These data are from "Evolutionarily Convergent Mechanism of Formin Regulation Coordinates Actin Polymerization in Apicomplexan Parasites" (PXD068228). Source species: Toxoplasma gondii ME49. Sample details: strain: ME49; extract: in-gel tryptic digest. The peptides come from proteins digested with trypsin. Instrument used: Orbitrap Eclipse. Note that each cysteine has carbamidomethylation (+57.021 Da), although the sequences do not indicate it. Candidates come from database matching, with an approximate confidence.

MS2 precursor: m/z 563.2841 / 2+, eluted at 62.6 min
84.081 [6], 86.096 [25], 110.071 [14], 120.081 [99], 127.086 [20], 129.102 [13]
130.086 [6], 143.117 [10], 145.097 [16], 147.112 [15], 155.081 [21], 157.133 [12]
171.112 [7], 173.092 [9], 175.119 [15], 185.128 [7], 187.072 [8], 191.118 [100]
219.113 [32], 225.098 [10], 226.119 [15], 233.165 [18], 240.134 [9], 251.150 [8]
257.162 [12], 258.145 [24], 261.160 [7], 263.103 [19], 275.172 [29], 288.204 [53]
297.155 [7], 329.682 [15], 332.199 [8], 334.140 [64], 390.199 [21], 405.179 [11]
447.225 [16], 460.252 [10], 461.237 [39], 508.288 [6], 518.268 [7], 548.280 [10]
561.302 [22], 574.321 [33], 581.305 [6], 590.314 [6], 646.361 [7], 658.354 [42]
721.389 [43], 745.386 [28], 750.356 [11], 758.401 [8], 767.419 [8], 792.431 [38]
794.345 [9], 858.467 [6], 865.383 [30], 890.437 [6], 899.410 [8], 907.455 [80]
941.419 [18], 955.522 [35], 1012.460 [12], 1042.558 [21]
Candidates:
1. AFDAFLADQK	confident, 99%
PTMs: none; Chemical formula: C52H76N12O16; Theoretical neutral mass: 1124.5502 Da; Share of listed intensity explained: 59%; Bonds covered: 8 of 9; Order not shown by the fragments: A1-F2
Interpreted peaks: immonium K-NH3 84.081; immonium L/I 86.096; immonium F 120.081; y_1-H2O 129.102; y_1-NH3 130.086; y_1 147.112; internal-LA-CO 157.133; internal-LA 185.128; internal-DA 187.072; a_2 191.118; b_2 219.113; internal-FL-CO 233.165; y_2-H2O 257.162; y_2-NH3 258.145; internal-FL 261.160; internal-FD 263.103; y_2 275.172; internal-AFL 332.199; b_3 334.140; y_3 390.199; b_4 405.179; internal-DAFL 447.225; y_4 461.237; y_5 574.321; y_6 721.389; y_7 792.431; y_8 907.455
Probable second peptide in the scan: GPAAVLHSPLSPTGDLR [z=3] - b_2 155.081; y_1 175.119; b_3 226.119; y_2 288.204; b_4 297.155; y_4 460.252; y_5 561.302; y_6 658.354; y_7 745.386; y_8 858.467; y_9 955.522; y_10 1042.558